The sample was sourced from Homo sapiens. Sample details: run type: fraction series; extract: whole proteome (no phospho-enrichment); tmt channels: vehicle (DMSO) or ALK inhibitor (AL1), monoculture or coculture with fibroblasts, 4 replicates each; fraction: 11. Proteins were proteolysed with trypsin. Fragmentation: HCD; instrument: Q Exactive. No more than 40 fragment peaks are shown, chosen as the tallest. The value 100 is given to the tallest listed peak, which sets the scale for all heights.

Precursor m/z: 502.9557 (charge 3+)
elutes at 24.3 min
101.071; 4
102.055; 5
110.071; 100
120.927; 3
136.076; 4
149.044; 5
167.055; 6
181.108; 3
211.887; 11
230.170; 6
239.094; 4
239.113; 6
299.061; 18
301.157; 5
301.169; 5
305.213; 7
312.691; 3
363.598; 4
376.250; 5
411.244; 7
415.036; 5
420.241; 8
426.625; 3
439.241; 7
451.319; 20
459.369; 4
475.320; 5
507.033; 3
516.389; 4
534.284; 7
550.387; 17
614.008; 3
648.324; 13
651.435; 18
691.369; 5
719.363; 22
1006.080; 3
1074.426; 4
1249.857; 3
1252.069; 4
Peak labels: {"y1 +K(tmtpro)": 451.319, "y2 +V": 550.387, "y3 +T": 651.435, "b1 +(tmtpro)-D": 420.241, "b2 +N": 534.284, "b3 +N": 648.324, "b4 +A": 719.363, "a4": 691.369, "internal-HT": 239.113, "H immonium": 110.071, "whole tag": 305.213}
ID: (tmtpro)-DNNAHTVK(tmtpro) (prob. 0.99)
Modified residues: a TMTpro tag on the N-terminus and a TMTpro tag on K8
Elemental formula: C52[13C]14H109N15[15N]4O20
Explained intensity: 60%
Backbone bonds with an ion: 7 of 7
Protein: Exportin-6 (XPO6, Q96QU8)
Protein's organism: Homo sapiens
Residues whose order the peaks leave open: none